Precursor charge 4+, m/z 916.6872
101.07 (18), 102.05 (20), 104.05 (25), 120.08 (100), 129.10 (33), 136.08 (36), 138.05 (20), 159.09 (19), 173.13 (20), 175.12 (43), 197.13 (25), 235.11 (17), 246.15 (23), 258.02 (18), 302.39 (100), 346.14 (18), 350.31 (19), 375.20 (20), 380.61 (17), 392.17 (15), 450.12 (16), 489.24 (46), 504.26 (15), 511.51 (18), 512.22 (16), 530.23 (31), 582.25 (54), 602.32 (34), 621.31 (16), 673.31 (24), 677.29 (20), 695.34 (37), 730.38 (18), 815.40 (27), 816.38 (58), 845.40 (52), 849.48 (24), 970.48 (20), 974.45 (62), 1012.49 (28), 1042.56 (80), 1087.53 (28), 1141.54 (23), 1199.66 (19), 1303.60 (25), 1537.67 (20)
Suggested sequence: DPNDKFVPVMSDFITVSSFSFSELEDQLNEAR [0.90]
Mods: none | Matched intensity: 52% | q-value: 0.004 | Protein match: Disheveled-associated activator of morphogenesis 2 (Daam2, Q80U19) | Location: 952-983 | Organism: Mus musculus | Order not fixed by the main ion series: D1-V7, P8-V9, M10-D12, F13-F19, S20-F21, S22-E23
Interpreted peaks: imm Q 101.07, imm E 102.05, imm M 104.05, imm F 120.08, y1 175.12, int. VP 197.13, int. SF 235.11, y2 246.15, y3 375.20, y4 489.24, int. PVMSD 530.23, y5 602.32, b12(2+) 673.31, int. PVMSDF 677.29, y6 730.38, b7 816.38, y7 845.40, y8 974.45, b9 1012.49, y9 1087.53, y11 1303.60, y13 1537.67

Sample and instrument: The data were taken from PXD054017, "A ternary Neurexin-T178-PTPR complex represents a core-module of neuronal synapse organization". Species in the dataset: Mus musculus and Rattus norvegicus. Sample details: material: brain membrane fraction; treatment: none (input membranes); method: Q Exactive HF-X, HCD top25. Peptides were produced with trypsin as the protease. MS/MS fragmentation: HCD.